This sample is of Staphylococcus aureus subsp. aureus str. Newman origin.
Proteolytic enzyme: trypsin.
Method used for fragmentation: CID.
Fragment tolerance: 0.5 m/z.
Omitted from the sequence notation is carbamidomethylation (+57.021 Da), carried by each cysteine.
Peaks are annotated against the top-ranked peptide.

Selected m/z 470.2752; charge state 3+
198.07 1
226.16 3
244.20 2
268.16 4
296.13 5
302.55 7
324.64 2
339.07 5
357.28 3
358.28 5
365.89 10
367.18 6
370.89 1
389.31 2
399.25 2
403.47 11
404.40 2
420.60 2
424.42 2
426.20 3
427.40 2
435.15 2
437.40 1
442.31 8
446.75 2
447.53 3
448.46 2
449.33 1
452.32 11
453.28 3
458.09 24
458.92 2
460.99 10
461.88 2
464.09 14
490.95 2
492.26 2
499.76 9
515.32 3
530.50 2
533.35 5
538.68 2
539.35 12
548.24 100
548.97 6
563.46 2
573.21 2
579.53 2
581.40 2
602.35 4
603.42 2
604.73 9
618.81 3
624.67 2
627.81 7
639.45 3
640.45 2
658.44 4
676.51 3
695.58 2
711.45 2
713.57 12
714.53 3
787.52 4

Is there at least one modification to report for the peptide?
Reportable modification: yes; a heavy SILAC label on K5, a heavy SILAC label on K10 and a heavy SILAC label on K12.

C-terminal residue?
It is lysine (K).

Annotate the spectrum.
268.16  y2
296.13  b3-H2O
365.89  y9+++
367.18  y6++
403.47  b7++
499.76  y8++
515.32  y4-H2O
533.35  y4
539.35  y9-H2O++
548.24  y9++
604.73  y10++
627.81  b11++
676.51  b6

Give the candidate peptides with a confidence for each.
EALPK[Label:13C(6)15N(2)]EEAEK[Label:13C(6)15N(2)]LK[Label:13C(6)15N(2)], very strong, 99%

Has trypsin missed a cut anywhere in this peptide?
None present.

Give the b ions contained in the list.
b6, b7 and b11.

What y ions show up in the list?
y2, y4, y6, y8, y9 and y10.

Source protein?
Large ribosomal subunit protein bL12 (rplL, A6QEJ2), residues 98 to 109.